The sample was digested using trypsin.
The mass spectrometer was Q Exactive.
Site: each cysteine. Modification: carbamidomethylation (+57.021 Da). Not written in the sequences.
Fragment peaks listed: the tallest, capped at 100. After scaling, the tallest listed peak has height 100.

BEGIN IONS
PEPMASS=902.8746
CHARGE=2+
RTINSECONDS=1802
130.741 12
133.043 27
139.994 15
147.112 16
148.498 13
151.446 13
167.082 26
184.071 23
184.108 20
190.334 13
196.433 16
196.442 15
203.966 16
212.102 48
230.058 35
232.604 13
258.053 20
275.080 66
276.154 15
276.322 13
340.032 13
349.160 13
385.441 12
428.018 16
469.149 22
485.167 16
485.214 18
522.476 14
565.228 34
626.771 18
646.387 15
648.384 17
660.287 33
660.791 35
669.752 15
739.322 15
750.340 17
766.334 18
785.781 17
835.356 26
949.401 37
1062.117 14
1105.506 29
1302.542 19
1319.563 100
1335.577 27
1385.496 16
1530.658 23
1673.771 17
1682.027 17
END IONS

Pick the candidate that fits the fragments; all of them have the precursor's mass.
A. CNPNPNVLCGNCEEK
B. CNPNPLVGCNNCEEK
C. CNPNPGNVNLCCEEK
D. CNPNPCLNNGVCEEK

The answer is D.

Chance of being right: 0.99
Assignments: 147.112 -> y1; 276.154 -> y2; 565.228 -> y4; 835.356 -> y7; 949.401 -> y8; 1319.563 -> y11; 660.287 -> y11 2+; 1530.658 -> y13; 275.080 -> b2; 1302.542 -> y11-NH3; 258.053 -> b2-NH3; 469.149 -> b4-NH3; 133.043 -> a1; 485.214 -> int. NPCL; 660.791 -> y11 2+ iso1